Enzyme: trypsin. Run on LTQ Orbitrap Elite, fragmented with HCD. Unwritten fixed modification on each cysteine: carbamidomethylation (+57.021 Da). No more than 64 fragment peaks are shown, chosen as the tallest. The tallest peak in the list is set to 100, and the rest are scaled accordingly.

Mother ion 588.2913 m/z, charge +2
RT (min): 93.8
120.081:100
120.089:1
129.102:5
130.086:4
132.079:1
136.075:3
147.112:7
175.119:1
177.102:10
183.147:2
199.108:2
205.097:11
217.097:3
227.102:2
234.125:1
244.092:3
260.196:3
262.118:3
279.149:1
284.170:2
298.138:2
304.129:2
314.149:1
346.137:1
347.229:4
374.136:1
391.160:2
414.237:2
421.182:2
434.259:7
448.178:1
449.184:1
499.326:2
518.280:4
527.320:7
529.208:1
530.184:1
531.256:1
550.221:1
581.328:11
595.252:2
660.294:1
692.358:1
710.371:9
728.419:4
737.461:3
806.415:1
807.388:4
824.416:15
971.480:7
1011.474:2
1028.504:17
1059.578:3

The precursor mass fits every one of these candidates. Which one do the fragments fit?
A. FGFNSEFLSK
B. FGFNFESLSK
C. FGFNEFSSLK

Candidate C, FGFNEFSSLK.

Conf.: near certain
Marked peaks: 120.081 = F immonium, 129.102 = y1-18, 130.086 = y1-17, 147.112 = y1, 177.102 = a2, 205.097 = b2, 234.125 = int FN-28, 244.092 = int NE, 260.196 = y2, 262.118 = int FN, 347.229 = y3, 391.160 = int FNE, 434.259 = y4, 449.184 = b4-17, 581.328 = y5, 595.252 = b5, 692.358 = y6-18, 710.371 = y6, 807.388 = y7-17, 824.416 = y7, 971.480 = y8, 1028.504 = y9